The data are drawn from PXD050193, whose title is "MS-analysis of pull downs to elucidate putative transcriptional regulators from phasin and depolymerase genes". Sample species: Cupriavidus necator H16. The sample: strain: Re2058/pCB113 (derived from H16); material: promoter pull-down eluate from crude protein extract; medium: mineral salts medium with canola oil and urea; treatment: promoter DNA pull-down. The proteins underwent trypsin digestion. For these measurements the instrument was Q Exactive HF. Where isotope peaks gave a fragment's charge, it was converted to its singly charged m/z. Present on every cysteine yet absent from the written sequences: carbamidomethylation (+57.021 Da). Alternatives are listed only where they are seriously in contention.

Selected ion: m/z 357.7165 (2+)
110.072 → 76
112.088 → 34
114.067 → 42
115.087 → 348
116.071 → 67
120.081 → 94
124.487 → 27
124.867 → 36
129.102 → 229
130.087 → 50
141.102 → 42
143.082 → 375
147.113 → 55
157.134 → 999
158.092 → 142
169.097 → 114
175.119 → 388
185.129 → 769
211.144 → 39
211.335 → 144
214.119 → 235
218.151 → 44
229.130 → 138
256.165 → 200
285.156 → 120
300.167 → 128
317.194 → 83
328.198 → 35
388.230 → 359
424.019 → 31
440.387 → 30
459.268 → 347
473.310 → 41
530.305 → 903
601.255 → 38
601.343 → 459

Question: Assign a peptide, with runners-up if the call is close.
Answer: LAAAAAAR
Est. probability: 99%

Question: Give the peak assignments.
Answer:
* 157.13 = a2
* 530.31 = y6
* 185.13 = b2
* 601.34 = y7
* 175.12 = y1
* 143.08 = int(AA)
* 388.23 = y4
* 115.09 = int(AA-CO)
* 459.27 = y5
* 214.12 = int(AAA)
* 256.17 = b3
* 158.09 = y1-NH3
* 229.13 = y2-NH3
* 300.17 = y3-NH3
* 285.16 = int(AAAA)
* 317.19 = y3
* 112.09 = R-NH3 immonium